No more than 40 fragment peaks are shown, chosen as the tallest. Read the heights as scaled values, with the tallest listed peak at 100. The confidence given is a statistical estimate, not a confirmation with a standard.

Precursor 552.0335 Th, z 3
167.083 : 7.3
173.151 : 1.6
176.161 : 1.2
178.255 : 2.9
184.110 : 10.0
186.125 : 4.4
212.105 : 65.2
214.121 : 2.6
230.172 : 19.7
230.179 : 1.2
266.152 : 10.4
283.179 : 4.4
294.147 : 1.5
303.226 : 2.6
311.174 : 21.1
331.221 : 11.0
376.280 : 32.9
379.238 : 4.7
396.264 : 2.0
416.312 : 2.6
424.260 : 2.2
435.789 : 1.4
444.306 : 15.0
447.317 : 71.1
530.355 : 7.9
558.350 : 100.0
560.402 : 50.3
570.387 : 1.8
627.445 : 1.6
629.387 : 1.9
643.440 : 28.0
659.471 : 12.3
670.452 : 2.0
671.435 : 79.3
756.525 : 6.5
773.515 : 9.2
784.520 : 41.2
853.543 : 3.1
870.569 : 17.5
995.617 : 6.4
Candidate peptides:
1. [TMT6plex]-TLNLLPNVLAK[TMT6plex] - high, 99%
Modified residues: a TMT 6/10/11-plex tag on the N-terminus and a TMT 6/10/11-plex tag on K11
Elemental formula: C71[13C]8H138N16[15N]2O19
Calculated mass: 1653.0595 Da
Mass error: +11.6 ppm
Matched intensity: 93%
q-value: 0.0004
From protein: D-amino-acid transaminase (Dhaf_4429, B8FVN2)
Organism: Desulfitobacterium hafniense
Measured neutral mass: 1653.079 Da
Peak assignments: internal PN-CO = 184.110, internal NV-CO = 186.125, internal PN = 212.105, internal NV = 214.121, tag ion = 230.172, a1 = 303.226, internal PNV = 311.174, b1 = 331.221, y1 = 376.280, a2 = 416.312, internal LPNV = 424.260, y6^2 = 435.789, b2 = 444.306, y2 = 447.317, a3 = 530.355, b3 = 558.350, y3 = 560.402, a4 = 643.440, y4 = 659.471, b4 = 671.435, a5 = 756.525, y5 = 773.515, b5 = 784.520, y6-NH3 = 853.543, y6 = 870.569, b7 = 995.617

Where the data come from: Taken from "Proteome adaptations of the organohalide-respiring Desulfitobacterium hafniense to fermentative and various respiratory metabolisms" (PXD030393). Sample from Desulfitobacterium hafniense DCB-2. Digestion was done with trypsin. Which instrument and fragmentation? Orbitrap Fusion Lumos and HCD.